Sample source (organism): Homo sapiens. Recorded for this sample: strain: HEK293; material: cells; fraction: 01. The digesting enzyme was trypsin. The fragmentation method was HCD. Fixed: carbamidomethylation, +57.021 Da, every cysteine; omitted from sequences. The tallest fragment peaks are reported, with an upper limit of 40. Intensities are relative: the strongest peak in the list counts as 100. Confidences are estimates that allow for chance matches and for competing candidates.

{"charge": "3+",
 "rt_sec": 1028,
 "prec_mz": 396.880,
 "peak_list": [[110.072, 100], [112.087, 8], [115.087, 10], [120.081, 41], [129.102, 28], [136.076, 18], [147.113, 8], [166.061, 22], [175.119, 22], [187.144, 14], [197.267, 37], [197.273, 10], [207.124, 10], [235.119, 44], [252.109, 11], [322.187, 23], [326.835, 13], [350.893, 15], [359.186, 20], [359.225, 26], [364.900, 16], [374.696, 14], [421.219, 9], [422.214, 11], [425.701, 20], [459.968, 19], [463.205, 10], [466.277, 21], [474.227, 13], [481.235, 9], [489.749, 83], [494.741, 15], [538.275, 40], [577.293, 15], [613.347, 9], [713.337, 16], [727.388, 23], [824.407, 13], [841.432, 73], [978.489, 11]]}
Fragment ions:
| m/z | ion |
|---|---|
| 147.11 | y1 |
| 466.28 | y3 |
| 613.35 | y4 |
| 727.39 | y5 |
| 841.43 | y6 |
| 421.22 | y6^2 |
| 978.49 | y7 |
| 489.75 | y7^2 |
| 326.84 | y7^3 |
| 538.28 | y8^2 |
| 359.19 | y8^3 |
| 129.10 | y1-H2O |
| 824.41 | y6-NH3 |
| 481.24 | y7-NH3^2 |
| 207.12 | int PH-CO |
| 235.12 | int PH |
| 252.11 | int HN |
| 463.21 | int PHNN |
| 110.07 | immonium H |
| 112.09 | immonium R-NH3 |
| 120.08 | immonium F |
| 136.08 | immonium Y |
Top candidate: IPHNNFYRK
How sure: confident, 99%
Not ruled out: none close
Mods: none
Calculated mass: 1187.6200 Da
Intensity explained: 65%
Bond coverage: 7 of 8